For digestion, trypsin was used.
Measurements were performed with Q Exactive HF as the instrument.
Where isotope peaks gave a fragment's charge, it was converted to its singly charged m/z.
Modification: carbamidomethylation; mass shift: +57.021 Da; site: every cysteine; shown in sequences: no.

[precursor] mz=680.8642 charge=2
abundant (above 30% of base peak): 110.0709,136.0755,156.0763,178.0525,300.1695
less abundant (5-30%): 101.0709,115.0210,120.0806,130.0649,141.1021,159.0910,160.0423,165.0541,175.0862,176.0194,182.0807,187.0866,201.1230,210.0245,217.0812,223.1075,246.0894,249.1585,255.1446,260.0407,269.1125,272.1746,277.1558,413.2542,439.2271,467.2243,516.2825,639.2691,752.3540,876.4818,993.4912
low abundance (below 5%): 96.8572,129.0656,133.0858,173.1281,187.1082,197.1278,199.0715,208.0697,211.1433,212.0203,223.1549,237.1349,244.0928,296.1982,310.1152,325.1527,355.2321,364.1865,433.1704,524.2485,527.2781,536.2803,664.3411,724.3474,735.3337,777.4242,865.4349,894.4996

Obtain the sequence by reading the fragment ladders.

Precursor m/z 680.8642 at 2+ works out to 1359.714 Da neutral mass.

y series | from C-terminus | start H2O + H+ (19.018):
y1 156.0763: +137.0585 = H
y2 255.1446: +99.0683 = V
y 894.4996: +639.3550 = an unread stretch
Mass difference, last y ion to MH+: 466.22 = an unread stretch

b series, read from the N-terminus, starting from a proton (1.007):
b2 217.0812: +216.0739 = tentatively D + T, or E + S, order unknown
b4 467.2243: +250.1431 = tentatively H + L/I, order unknown
b5 524.2485: +57.0242 = G
b6 639.2691: +115.0206 = D
b7 752.3540: +113.0849 = L/I
b8 865.4349: +113.0809 = L/I
b9 993.4912: +128.0563 = Q
Between the last b ion and the whole peptide (MH+ - H2O): 349.22 = an unread stretch

Across the two ladders, b 993.4912 to the complement of y 255.1446: 113.09 = L/I

These singly charged ions give only part of the sequence: [gap 216.0739][gap 250.1431]GDLLQLVH. Leu and Ile weigh the same, so both are written L.

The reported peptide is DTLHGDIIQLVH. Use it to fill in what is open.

- DT: calculated 216.075, observed 216.0739
- LH: calculated 250.143, observed 250.1431
Its calculated mass is 1359.715 Da, and the precursor gives 1359.714.

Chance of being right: 0.99
Fragment matches: 101.0709: Q immonium | 110.0709: H immonium | 156.0763: y1 | 199.0715: b2-H2O | 217.0812: b2 | 237.1349: y2-H2O | 255.1446: y2 | 310.1152: internal-HGD | 355.2321: internal-IIQ | 439.2271: a4 | 467.2243: b4 | 516.2825: y9(2+) | 524.2485: b5 | 639.2691: b6 | 752.3540: b7 | 865.4349: b8 | 876.4818: y8-H2O | 894.4996: y8 | 993.4912: b9